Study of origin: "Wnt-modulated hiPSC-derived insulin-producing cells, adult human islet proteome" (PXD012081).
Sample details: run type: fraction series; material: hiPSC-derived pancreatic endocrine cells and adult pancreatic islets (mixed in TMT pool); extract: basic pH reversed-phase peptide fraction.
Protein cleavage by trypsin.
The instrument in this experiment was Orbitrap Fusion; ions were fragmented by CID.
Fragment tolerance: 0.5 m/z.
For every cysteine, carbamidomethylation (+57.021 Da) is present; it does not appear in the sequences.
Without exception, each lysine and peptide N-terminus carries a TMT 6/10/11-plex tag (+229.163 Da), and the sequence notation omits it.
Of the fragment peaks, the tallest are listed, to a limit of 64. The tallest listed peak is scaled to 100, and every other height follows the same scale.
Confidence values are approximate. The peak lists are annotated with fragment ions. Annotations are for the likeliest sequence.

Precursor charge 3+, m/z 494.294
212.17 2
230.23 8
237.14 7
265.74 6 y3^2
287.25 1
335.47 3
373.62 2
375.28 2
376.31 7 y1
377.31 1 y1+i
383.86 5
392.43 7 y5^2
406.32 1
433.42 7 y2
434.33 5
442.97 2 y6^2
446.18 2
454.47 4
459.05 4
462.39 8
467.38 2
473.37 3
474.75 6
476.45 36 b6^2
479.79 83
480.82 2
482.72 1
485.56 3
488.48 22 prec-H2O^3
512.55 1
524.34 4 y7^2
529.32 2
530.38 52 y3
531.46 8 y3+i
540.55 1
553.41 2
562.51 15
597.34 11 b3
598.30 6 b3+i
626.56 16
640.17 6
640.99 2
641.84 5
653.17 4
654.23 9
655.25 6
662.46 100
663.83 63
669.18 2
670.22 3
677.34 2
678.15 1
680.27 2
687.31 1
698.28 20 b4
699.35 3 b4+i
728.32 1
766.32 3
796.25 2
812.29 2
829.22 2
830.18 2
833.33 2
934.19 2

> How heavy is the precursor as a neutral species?
That works out to 1479.860 Da: (m/z − 1.00728) × 3.

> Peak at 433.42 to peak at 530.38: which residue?
The gap amounts to 96.96; the matching residue is proline (P) at residue mass 97.05.

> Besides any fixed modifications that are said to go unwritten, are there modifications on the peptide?
No modification to report.

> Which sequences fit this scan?
#1 GFYTPRPGK, 99%

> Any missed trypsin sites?
No.

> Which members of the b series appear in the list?
b3, b4 and b6.